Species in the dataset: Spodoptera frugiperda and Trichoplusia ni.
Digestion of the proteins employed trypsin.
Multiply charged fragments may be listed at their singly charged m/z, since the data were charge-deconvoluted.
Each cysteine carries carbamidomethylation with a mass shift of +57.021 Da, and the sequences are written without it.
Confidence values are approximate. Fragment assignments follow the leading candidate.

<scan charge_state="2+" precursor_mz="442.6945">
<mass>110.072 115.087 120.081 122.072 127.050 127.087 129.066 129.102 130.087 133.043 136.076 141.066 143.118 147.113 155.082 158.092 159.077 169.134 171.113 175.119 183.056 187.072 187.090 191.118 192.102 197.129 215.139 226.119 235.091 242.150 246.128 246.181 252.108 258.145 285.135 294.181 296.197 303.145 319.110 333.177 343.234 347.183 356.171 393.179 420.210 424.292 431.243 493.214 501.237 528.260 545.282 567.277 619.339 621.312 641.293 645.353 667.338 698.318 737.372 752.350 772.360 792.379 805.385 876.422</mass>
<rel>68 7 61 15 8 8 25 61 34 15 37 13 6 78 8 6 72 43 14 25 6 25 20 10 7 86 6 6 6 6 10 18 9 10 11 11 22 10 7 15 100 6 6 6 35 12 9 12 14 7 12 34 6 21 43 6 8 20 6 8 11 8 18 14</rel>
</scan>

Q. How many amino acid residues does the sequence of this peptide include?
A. Residue count: 8.

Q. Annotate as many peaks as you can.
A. 147.113 is y1+ | 333.177 is y3+ | 420.210 is y4+ | 567.277 is y5+ | 698.318 is y6+ | 187.072 is b2+ | 129.102 is y1-H2O+ | 130.087 is y1-NH3+ | 258.145 is y2-H2O+ | 159.077 is a2+ | 120.081 is immonium F

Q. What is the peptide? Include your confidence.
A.
1) DAMFSGEK	almost certain